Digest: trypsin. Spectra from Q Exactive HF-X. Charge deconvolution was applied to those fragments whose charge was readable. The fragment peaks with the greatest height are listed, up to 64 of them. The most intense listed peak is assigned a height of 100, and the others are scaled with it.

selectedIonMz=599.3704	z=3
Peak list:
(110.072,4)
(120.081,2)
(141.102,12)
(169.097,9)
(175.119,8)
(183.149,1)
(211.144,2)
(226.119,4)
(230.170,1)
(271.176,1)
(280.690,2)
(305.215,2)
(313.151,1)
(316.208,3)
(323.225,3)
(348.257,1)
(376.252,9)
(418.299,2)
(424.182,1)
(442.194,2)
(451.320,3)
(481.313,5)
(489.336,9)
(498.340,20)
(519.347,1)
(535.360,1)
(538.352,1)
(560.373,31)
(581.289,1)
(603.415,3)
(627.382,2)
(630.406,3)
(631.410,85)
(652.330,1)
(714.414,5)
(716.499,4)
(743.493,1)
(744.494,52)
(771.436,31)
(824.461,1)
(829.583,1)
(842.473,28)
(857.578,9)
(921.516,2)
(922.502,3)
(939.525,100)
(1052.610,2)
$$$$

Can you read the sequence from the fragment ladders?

Precursor record: m/z 599.3704 | charge 3+ | neutral mass 1795.089 Da.

Beginning at water plus a proton (19.018), read the y ions from the C-terminus:
y1 175.119: +156.101 = R
y 498.340: +323.221 = a gap that this step does not resolve
y 627.382: +129.042 = E
y 714.414: +87.032 = S
y 771.436: +57.022 = G
y 842.473: +71.037 = A
y 939.525: +97.052 = P
y 1052.610: +113.085 = L/I
MH+ minus the last y ion: 743.49 = a gap that this step does not resolve

We read the b series from the N-terminus, starting from a proton (1.007):
b1 376.252: +375.245 = A with the terminal +304.21
b2 489.336: +113.084 = L/I
b3 560.373: +71.037 = A
b4 631.410: +71.037 = A
b5 744.494: +113.084 = L/I
b6 857.578: +113.084 = L/I

From these steps alone: [TMTpro]-ALAALLPAGSE{323.221}R. L is written for L/I.

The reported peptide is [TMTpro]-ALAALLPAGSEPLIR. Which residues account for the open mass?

323.221 = PLI (calculated 323.221)
The whole peptide comes to 1795.089 Da, against 1795.089 measured.

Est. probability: 99%
Assigned peaks: 175.12: y1, 498.34: y4, 627.38: y5, 714.41: y6, 771.44: y7, 842.47: y8, 939.53: y9, 1052.61: y10, 376.25: b1, 489.34: b2, 560.37: b3, 631.41: b4, 744.49: b5, 857.58: b6, 271.18: y2-NH3, 481.31: y4-NH3, 824.46: y8-H2O, 921.52: y9-H2O, 922.50: y9-NH3, 348.26: a1, 603.42: a4, 716.50: a5, 829.58: a6, 141.10: internal-PA-CO, 169.10: internal-PA, 183.15: internal-LP-CO, 211.14: internal-LP, 226.12: internal-PAG, 313.15: internal-PAGS, 442.19: internal-PAGSE, 305.22: cleaved tag